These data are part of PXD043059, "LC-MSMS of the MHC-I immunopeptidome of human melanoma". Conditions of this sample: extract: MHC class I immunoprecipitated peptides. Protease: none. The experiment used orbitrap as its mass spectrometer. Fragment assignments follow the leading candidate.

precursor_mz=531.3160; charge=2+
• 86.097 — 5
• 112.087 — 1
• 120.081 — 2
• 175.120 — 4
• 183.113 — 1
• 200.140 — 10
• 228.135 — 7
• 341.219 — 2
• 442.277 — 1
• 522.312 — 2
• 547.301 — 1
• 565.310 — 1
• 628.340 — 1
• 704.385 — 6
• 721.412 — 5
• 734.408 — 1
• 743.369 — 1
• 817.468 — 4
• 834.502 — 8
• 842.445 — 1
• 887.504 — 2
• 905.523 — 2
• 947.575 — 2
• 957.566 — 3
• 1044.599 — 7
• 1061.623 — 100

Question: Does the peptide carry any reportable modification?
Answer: Nope.

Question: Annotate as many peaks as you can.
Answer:
86.097,imm L/I
112.087,imm R-NH3
120.081,imm F
175.120,y1
200.140,a2
228.135,b2
341.219,b3
522.312,parent-H2O++
704.385,y6-NH3
721.412,y6
817.468,y7-NH3
834.502,y7
887.504,b8
947.575,y8
1061.623,parent

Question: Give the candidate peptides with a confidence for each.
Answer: NLIGFVSRR (very high)

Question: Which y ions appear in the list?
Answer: y1, y6, y7 and y8.

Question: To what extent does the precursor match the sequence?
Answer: Theoretical m/z = 531.3144, thus error = +3.1 ppm.